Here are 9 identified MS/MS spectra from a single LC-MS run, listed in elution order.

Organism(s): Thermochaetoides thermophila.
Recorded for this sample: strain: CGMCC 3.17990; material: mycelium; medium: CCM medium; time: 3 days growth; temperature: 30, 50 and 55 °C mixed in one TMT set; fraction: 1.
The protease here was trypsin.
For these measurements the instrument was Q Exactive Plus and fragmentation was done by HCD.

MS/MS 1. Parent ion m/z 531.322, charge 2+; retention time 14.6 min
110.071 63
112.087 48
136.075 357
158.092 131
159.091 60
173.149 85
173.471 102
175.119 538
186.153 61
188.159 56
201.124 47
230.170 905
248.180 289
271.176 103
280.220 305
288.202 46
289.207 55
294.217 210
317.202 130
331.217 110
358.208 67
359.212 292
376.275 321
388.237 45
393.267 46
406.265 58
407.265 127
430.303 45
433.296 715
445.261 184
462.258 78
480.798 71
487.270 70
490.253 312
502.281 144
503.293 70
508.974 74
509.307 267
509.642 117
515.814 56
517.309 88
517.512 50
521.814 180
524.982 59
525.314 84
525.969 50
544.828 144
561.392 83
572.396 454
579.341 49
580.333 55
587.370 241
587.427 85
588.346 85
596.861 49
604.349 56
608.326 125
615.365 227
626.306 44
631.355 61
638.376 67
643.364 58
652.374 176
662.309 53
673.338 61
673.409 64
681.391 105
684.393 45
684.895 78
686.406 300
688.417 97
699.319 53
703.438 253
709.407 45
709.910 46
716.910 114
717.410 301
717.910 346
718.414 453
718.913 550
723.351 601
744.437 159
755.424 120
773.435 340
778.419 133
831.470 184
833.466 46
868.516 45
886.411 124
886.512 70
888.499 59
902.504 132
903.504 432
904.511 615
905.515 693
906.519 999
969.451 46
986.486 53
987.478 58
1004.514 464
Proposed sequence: (tmt)-SAGGIASLR selected as M+1
How sure: confident
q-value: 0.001; Organism: Chaetomium thermophilum; Precursor neutral mass: 1060.629 Da (M+1 peak)
Identified fragments:
112.087: immonium R-NH3
158.092: y1-NH3
175.119: y1
230.170: whole tag
271.176: y2-NH3
288.202: y2
289.207: a1
317.202: b1
358.208: y3-NH3
388.237: b2
445.261: b3
502.281: b4
521.814: parent-H2O^2
587.370: a5
615.365: b5
686.406: b6
744.437: y8
755.424: b7-H2O
773.435: b7
868.516: b8-H2O
886.512: b8

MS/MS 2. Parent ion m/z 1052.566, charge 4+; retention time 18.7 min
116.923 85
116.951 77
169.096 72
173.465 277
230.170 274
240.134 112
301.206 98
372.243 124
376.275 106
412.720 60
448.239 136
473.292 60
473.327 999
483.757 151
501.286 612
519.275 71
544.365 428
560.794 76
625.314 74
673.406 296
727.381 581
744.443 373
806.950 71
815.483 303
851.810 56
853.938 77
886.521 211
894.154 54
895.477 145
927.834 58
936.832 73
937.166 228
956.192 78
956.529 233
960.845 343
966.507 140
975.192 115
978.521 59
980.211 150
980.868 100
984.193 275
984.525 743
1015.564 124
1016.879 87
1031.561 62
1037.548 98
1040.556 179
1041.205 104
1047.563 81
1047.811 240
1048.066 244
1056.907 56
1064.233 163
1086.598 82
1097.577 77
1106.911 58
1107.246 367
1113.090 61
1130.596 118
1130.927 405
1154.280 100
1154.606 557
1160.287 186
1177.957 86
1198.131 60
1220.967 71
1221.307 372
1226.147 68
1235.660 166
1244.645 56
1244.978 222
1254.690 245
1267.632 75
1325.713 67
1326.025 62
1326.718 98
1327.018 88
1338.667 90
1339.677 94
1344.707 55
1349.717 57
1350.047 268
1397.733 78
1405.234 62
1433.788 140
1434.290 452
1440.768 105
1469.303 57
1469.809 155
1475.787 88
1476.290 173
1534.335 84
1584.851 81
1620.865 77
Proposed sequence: (tmt)-AAEPEPAAATEAPAEEAK(tmt)K(tmt)EEAAPAAEAAAEAPK(tmt) selected as M+3
How sure: confident
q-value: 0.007; Organism: Chaetomium thermophilum; Precursor neutral mass: 4206.235 Da (M+3 peak)
Identified fragments:
169.096: internal PA
230.170: whole tag
240.134: internal PAA
301.206: b1
372.243: b2
376.275: y1
473.292: a3
473.327: y2
501.286: b3
544.365: y3
673.406: y4
727.381: b5
744.443: y5
815.483: y6
886.521: y7
895.477: b7
936.832: b21^3
937.166: b21^3 isotope
956.192: y22^3
956.529: y22^3 isotope
966.507: b8
984.193: b23^3
984.525: b23^3 isotope
1015.564: y8
1037.548: b9
1047.563: parent-NH3^4
1047.811: parent-NH3^4 isotope
1048.066: parent-NH3^4 2nd isotope
1086.598: y9
1106.911: b27^3
1107.246: b27^3 isotope
1130.596: b28^3
1130.927: b28^3 isotope
1154.280: b29^3
1154.606: b29^3 isotope
1177.957: b30^3
1220.967: b31^3
1221.307: b31^3 isotope
1244.645: b32^3
1244.978: b32^3 isotope
1254.690: y11
1267.632: b11
1325.713: y12
1326.718: y12 isotope
1338.667: b12
1339.677: b12 isotope
1433.788: y22^2
1434.290: y22^2 isotope
1469.303: y23^2
1469.809: y23^2 isotope
1475.787: b23^2
1476.290: b23^2 isotope

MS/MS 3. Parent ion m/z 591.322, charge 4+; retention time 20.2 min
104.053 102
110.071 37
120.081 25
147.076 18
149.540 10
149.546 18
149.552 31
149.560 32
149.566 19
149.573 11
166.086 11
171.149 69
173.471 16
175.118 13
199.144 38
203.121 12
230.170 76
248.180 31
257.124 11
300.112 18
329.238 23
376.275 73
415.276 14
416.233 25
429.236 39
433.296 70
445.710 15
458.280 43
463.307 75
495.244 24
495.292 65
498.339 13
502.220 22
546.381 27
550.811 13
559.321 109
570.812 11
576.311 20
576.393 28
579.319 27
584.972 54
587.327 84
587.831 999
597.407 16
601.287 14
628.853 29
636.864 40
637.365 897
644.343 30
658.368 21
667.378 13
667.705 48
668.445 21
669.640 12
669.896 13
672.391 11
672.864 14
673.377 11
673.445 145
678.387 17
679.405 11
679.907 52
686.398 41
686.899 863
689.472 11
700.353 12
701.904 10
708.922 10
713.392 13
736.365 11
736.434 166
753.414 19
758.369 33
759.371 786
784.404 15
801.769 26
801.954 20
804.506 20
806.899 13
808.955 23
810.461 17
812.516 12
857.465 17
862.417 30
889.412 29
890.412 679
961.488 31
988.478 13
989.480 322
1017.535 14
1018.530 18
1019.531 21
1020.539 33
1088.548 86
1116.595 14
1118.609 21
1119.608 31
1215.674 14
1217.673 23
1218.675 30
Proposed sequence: (tmt)-VEEGDMVVVGQC(cam)RPLSK(tmt) selected as M+1
How sure: confident
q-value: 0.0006; Organism: Chaetomium thermophilum; Precursor neutral mass: 2361.259 Da (M+1 peak)
Identified fragments:
104.053: immonium M
171.149: internal VV-CO
199.144: internal VV
230.170: whole tag
329.238: b1
376.275: y1
415.276: y5^2
458.280: b2
463.307: y2
495.292: y6^2
502.220: internal GQC(cam)R
550.811: y7-NH3^2
559.321: y7^2
576.393: y3
579.319: y8-NH3^2
587.327: b3
587.831: y8^2
628.853: y9-NH3^2
637.365: y9^2
644.343: b4
673.445: y4
678.387: y10-NH3^2
686.899: y10^2
736.434: y11^2
759.371: b5
801.954: y12^2
812.516: y5-NH3
862.417: a6
890.412: b6
961.488: a7
989.480: b7
1088.548: b8

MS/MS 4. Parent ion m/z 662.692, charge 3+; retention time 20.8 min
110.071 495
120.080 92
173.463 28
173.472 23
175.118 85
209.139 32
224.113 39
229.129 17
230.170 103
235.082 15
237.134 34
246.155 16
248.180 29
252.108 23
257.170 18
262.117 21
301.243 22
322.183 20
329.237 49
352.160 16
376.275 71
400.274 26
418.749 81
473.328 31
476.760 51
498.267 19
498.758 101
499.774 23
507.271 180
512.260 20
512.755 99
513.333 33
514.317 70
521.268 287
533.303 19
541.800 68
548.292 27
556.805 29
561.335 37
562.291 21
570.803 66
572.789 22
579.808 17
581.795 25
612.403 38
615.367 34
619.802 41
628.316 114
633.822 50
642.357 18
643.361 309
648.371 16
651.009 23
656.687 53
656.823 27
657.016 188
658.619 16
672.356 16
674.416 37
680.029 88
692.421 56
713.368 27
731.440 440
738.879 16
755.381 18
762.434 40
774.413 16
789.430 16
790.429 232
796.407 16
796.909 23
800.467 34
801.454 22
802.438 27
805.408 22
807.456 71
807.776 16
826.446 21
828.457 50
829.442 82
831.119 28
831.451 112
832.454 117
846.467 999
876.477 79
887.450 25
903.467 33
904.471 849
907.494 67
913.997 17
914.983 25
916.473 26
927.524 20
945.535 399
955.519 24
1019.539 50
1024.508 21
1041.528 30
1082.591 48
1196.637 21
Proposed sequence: (tmt)-VANEFNHVN(deam)GLTTIAR
How sure: confident
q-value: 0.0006; Organism: Chaetomium thermophilum; Precursor neutral mass: 1985.054 Da
Identified fragments:
110.071: immonium H
120.080: immonium F
175.118: y1
209.139: internal HV-CO
224.113: internal NH-CO
229.129: y2-NH3
230.170: whole tag
237.134: internal HV
246.155: y2
252.108: internal NH
262.117: internal FN
301.243: a1
329.237: b1
352.160: internal HVN(deam)
400.274: b2
512.260: b7-H2O^2
512.755: b7-NH3^2
514.317: b3
521.268: b7^2
541.800: y10^2
561.335: y5
562.291: b8-NH3^2
570.803: b8^2
615.367: a4
619.802: b9-NH3^2
628.316: b9^2
643.361: b4
656.687: parent-H2O^3
656.823: b10^2
657.016: parent-NH3^3
672.356: y12^2
674.416: y6
713.368: b11^2
731.440: y7
755.381: b12-NH3^2
762.434: a5
790.429: b5
805.408: b13-H2O^2
828.457: y8-H2O
829.442: y8-NH3
846.467: y8
876.477: a6
887.450: b6-NH3
904.471: b6
927.524: y9-H2O
945.535: y9
1024.508: b7-NH3
1041.528: b7
1082.591: y10
1196.637: y11

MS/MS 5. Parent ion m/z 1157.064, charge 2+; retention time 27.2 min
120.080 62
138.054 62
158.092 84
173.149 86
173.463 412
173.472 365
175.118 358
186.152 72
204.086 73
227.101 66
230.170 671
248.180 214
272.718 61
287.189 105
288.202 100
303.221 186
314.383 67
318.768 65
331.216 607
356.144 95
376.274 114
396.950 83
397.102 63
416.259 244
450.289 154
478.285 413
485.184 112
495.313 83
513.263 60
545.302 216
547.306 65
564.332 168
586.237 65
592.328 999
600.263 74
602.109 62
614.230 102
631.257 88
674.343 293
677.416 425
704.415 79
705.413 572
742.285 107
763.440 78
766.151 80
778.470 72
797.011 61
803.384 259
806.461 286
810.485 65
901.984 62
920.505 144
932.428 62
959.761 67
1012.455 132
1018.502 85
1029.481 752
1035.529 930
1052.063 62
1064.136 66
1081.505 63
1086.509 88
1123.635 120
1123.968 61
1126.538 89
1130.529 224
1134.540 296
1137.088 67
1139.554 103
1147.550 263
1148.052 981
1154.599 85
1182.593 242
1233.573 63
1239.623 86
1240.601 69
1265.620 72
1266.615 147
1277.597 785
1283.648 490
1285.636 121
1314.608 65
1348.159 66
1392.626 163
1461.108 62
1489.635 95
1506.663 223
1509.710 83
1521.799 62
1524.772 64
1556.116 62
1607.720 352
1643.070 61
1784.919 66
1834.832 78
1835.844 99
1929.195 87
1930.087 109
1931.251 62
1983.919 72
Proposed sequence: (tmt)-TFNITNDFTPEEEEQIR selected as M+1
How sure: confident
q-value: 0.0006; Organism: Chaetomium thermophilum; Precursor neutral mass: 2312.113 Da (M+1 peak)
Identified fragments:
120.080: immonium F
158.092: y1-NH3
175.118: y1
227.101: internal PE
230.170: whole tag
288.202: y2
303.221: a1
331.216: b1
356.144: internal PEE
416.259: y3
450.289: a2
478.285: b2
485.184: internal PEEE
545.302: y4
564.332: a3
592.328: b3
614.230: internal PEEEE
674.343: y5
677.416: a4
705.413: b4
742.285: internal PEEEEQ
803.384: y6
806.461: b5
920.505: b6
932.428: y7
1012.455: y8-NH3
1018.502: b7-NH3
1029.481: y8
1035.529: b7
1130.529: y9
1147.550: parent-H2O^2
1148.052: parent-NH3^2
1154.599: a8
1182.593: b8
1265.620: b9-H2O
1266.615: b9-NH3
1277.597: y10
1283.648: b9
1392.626: y11
1489.635: y12-NH3
1506.663: y12
1607.720: y13
1834.832: y15
1835.844: y15 isotope

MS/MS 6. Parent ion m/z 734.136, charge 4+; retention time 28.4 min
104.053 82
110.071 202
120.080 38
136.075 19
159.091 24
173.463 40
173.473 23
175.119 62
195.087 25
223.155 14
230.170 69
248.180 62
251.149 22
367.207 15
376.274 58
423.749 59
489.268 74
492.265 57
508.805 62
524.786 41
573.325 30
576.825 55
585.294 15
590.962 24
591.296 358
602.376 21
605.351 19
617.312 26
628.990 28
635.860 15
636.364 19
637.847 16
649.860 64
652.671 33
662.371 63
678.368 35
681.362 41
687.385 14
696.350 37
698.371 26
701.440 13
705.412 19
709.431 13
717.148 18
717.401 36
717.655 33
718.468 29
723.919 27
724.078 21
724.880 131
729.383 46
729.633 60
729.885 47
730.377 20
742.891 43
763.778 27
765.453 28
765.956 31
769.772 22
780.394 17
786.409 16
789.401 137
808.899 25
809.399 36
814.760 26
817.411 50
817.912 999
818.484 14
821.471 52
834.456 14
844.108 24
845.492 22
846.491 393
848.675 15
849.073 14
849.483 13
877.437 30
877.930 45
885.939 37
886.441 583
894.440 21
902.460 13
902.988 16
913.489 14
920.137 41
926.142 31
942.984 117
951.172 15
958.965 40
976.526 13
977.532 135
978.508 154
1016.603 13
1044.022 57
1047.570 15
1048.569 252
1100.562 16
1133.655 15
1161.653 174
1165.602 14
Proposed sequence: (tmt)-FDLGALMALHGESSEEAGQK(tmt)VER selected as M+1
How sure: confident
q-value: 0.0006; Organism: Chaetomium thermophilum; Precursor neutral mass: 2932.515 Da (M+1 peak)
Identified fragments:
104.053: immonium M
110.071: immonium H
120.080: immonium F
175.119: y1
195.087: internal HG
223.155: internal LH-CO
230.170: whole tag
251.149: internal LH
492.265: b2
508.805: y7^2
573.325: y8^2
591.296: y14^3
605.351: b3
628.990: y15^3
637.847: y9^2
649.860: b10^2
652.671: y16^3
662.371: b4
678.368: b11^2
681.362: y10^2
696.350: y17^3
724.880: y11^2
729.383: parent-H2O^4
729.633: parent-NH3^4
729.885: parent-NH3^4 isotope
742.891: b12^2
780.394: y12-H2O^2
786.409: b13^2
789.401: y12^2
808.899: y13-H2O^2
809.399: y13-NH3^2
817.912: y13^2
844.108: b20^3
846.491: b6
877.437: y14-H2O^2
877.930: y14-NH3^2
886.441: y14^2
894.440: b15^2
920.137: b22^3
942.984: y15^2
958.965: b16^2
977.532: b7
978.508: y16^2
1016.603: y7
1044.022: y17^2
1048.569: b8
1100.562: y18^2
1133.655: a9
1161.653: b9

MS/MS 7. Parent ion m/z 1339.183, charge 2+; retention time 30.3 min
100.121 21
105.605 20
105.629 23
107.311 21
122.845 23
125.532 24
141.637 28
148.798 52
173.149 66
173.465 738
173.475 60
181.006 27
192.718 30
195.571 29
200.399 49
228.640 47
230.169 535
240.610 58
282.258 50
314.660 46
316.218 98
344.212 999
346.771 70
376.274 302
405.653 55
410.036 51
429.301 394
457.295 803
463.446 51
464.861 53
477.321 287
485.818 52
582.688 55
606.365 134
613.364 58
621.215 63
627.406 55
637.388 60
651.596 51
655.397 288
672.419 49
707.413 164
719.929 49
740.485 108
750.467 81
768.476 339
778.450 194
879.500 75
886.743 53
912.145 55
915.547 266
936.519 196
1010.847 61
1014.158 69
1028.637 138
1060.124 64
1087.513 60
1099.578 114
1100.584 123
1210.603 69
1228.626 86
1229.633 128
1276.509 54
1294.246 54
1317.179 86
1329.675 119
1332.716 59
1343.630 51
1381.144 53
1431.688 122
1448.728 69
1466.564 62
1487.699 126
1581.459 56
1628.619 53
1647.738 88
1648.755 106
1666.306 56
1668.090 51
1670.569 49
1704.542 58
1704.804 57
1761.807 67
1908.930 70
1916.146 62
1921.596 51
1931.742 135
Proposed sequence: (tmt)-NLPTIFIC(cam)GSDEYGTATETK(tmt) selected as M+2
How sure: confident
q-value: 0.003; Organism: Chaetomium thermophilum; Precursor neutral mass: 2676.351 Da (M+2 peak)
Identified fragments:
230.169: whole tag
316.218: a1
344.212: b1
376.274: y1
429.301: a2
457.295: b2
477.321: y2
606.365: y3
627.406: a4
637.388: b4-H2O
655.397: b4
707.413: y4
740.485: a5
750.467: b5-H2O
768.476: b5
778.450: y5
879.500: y6
915.547: b6
936.519: y7
1028.637: b7
1099.578: y8
1100.584: y8 isotope
1210.603: y9-H2O
1228.626: y9
1229.633: y9 isotope
1329.675: parent-NH3^2
1332.716: b10
1487.699: y12
1647.738: y13
1648.755: y13 isotope

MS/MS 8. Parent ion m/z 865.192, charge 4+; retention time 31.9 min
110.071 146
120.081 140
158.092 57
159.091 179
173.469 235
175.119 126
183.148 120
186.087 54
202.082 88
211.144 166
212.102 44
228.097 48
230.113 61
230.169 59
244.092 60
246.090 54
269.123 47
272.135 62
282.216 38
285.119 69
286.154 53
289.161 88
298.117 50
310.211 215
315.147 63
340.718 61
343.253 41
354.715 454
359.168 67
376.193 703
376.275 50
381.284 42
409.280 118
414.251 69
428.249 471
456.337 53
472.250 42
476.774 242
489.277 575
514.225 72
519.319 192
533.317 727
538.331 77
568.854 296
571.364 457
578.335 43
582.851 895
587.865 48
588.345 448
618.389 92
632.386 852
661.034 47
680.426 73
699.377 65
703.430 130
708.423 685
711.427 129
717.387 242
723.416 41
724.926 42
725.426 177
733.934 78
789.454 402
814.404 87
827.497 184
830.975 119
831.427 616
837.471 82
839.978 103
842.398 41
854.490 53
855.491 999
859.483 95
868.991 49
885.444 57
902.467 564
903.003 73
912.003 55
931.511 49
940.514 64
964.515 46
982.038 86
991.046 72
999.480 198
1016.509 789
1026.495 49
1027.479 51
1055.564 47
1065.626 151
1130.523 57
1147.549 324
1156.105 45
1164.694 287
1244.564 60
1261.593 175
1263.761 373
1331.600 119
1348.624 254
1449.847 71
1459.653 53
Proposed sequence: (tmt)-LIDHFPLVVWQTGSGTQSNMNANEVISNR selected as M+1
How sure: confident
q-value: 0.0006; Organism: Chaetomium thermophilum; Precursor neutral mass: 3456.739 Da (M+1 peak)
Identified fragments:
110.071: immonium H
120.081: immonium F
158.092: y1-NH3
159.091: immonium W
175.119: y1
183.148: internal PL-CO
186.087: internal NA
202.082: internal SN
211.144: internal PL
212.102: internal QT-H2O
230.113: internal QT
230.169: whole tag
244.092: internal NE
246.090: internal NM
272.135: y2-NH3
286.154: internal VW
289.161: y2
310.211: internal PLV
315.147: internal WQ
343.253: b1
354.715: b4^2
359.168: y3-NH3
376.193: y3
409.280: internal PLVV
428.249: b5^2
456.337: b2
472.250: y4-NH3
476.774: b6^2
489.277: y4
533.317: b7^2
571.364: b3
582.851: b8^2
588.345: y5
632.386: b9^2
680.426: a4
699.377: y6-H2O
708.423: b4
717.387: y6
723.416: internal PLVVWQ
725.426: b10^2
789.454: b11^2
814.404: y7-NH3
827.497: a5
830.975: b12-H2O^2
831.427: y7
839.978: b12^2
855.491: b5
859.483: b13-H2O^2
885.444: y8-NH3
902.467: y8
903.003: b14-H2O^2
912.003: b14^2
931.511: b15-H2O^2
940.514: b15^2
982.038: b16-H2O^2
991.046: b16^2
999.480: y9-NH3
1016.509: y9
1065.626: b7
1130.523: y10-NH3
1147.549: y10
1164.694: b8
1244.564: y11-NH3
1261.593: y11
1263.761: b9
1331.600: y12-NH3
1348.624: y12
1449.847: b10
1459.653: y13-NH3

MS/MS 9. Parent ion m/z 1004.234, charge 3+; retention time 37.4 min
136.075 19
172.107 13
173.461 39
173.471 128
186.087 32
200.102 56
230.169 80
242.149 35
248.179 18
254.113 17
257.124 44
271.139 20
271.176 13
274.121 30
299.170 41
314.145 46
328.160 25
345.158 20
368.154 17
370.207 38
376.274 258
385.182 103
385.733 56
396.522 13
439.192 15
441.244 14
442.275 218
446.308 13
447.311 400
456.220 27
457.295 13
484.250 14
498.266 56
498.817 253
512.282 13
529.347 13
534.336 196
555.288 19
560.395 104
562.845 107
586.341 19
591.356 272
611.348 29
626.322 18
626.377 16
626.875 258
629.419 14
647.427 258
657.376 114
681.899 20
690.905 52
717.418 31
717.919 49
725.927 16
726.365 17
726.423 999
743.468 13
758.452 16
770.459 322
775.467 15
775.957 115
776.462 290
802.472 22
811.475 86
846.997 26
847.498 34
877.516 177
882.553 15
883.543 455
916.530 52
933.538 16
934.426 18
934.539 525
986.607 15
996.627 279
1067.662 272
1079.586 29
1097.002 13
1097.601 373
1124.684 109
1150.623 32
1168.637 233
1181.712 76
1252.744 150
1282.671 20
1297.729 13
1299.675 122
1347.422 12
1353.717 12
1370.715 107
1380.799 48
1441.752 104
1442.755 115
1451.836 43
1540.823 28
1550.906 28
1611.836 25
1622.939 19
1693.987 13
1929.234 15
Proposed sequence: (tmt)-VGAEAIILAGGAQAVAAM(ox)AYGTESIAK(tmt) selected as M+3
How sure: probable
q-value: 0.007; Organism: Chaetomium thermophilum; Precursor neutral mass: 3009.680 Da (M+3 peak)
Identified fragments:
136.075: immonium Y
172.107: internal AQ-CO
186.087: internal AGG
200.102: internal AQ
230.169: whole tag
242.149: internal LAG
257.124: internal GAQ
271.139: internal AQA
299.170: internal QAV
314.145: internal GGAQ
328.160: internal GAQA
370.207: internal AQAV
376.274: y1
447.311: y2
457.295: b3
560.395: y3
586.341: b4
629.419: y4-H2O
647.427: y4
657.376: b5
758.452: y5-H2O
770.459: b6
776.462: y5
877.516: y6
883.543: b7
916.530: y7-H2O
934.539: y7
996.627: b8
1067.662: b9
1079.586: y8-H2O
1097.601: y8
1124.684: b10
1150.623: y9-H2O
1168.637: y9
1181.712: b11
1252.744: b12
1380.799: b13
1451.836: b14
1550.906: b15